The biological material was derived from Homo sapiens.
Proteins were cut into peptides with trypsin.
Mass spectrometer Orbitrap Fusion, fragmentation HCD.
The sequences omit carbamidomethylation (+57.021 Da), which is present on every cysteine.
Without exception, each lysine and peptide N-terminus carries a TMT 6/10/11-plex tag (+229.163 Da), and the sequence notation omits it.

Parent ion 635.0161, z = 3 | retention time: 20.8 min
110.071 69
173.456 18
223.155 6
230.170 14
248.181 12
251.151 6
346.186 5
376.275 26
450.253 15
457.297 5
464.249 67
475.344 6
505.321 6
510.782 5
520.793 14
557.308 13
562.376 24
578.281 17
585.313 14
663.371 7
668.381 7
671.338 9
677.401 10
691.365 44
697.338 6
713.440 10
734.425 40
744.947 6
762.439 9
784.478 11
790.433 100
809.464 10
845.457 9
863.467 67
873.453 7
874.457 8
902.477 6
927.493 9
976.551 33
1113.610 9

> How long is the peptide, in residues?
It has 13 residues.

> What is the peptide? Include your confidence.
1. STCLVHIEGDSVK [very strong]

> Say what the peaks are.
Imm-H 110.071, internal HI-28 223.155, whole tag 230.170, internal HI 251.151, y1 376.275, b6^2 464.249, y2 475.344, b7^2 520.793, y8^2 557.308, y3 562.376, b3 578.281, b8^2 585.313, a4 663.371, b10^2 671.338, y4 677.401, b4 691.365, y5 734.425, a5 762.439, b5 790.433, y6-18 845.457, y6 863.467, b6 927.493, y7 976.551, y8 1113.610

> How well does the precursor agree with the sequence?
Taking 635.0168 as the calculated m/z, the error equals -1.1 ppm.

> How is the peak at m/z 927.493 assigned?
That's b6 at m/z 927.493, in other words the first 6 residues (STCLVH), charge 1+.